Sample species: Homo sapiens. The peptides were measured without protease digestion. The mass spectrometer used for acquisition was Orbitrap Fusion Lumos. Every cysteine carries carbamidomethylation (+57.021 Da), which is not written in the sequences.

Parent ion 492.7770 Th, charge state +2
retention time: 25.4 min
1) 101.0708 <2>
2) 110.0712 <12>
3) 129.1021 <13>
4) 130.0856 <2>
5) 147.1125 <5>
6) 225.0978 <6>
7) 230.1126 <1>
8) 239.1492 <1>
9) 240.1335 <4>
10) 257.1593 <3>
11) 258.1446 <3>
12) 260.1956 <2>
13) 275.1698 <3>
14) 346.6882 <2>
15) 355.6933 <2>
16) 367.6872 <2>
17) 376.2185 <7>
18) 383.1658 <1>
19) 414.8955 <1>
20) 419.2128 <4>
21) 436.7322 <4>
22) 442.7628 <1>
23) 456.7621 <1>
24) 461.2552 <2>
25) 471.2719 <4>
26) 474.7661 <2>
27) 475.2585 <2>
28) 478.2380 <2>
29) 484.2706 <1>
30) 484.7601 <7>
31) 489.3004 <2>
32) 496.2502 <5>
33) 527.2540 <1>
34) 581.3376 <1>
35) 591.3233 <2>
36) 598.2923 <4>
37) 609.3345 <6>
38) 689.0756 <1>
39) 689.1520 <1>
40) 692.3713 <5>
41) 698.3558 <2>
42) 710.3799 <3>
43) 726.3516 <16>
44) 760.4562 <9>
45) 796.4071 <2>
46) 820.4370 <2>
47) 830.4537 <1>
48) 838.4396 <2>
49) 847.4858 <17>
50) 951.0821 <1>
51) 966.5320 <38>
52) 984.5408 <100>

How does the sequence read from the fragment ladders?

From precursor m/z 492.7770 and charge 2+, the neutral mass comes to 983.539 Da.

For the y series, read from the C-terminus and start from water plus a proton (19.018):
y1 147.1125: +128.0947 = K
y2 275.1698: +128.0573 = Q
y3 376.2185: +101.0487 = T
y4 489.3004: +113.0819 = L/I
y ion 760.4562: +271.1558 = an unresolved gap
y ion 847.4858: +87.0296 = S
Step from the final y ion to the whole peptide (MH+): 137.06 = H

b ladder, starting at 1.007 for a proton, read from the N-terminus:
b2 225.0978: +224.0905 = perhaps H + S (order unknown)
b4 383.1658: +158.0680 = perhaps A + S, or G + T (order unknown)
b5 496.2502: +113.0844 = L/I
b6 609.3345: +113.0843 = L/I
b7 710.3799: +101.0454 = T
b8 838.4396: +128.0597 = Q
The last b ion falls 128.10 short of MH+ minus water, which corresponds to K

The steps fix HS{158.0680}LLTQK, where a mass stands for residues that they leave open. I and L are not distinguished.

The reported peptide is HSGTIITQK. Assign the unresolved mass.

GT accounts for the 158.0680 gap (calc. 158.069).
The peptide's calculated mass is 983.540 Da.

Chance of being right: 99%
Peak assignments:
ion	m/z
precursor	984.5408
y8	847.4858
y1-H2O	129.1021
imm H	110.0712
y7	760.4562
y3	376.2185
b2	225.0978
b6	609.3345
b7-H2O	692.3713
b5	496.2502
y1	147.1125
b7	710.3799
y2-NH3	258.1446
y2-H2O	257.1593
y2	275.1698
b6-H2O	591.3233
b8	838.4396
b5-H2O	478.2380
b7^2+	355.6933
y4	489.3004
imm Q	101.0708
b7-H2O^2+	346.6882
b8-H2O	820.4370
y1-NH3	130.0856
b4	383.1658
y8-NH3	830.4537
a6	581.3376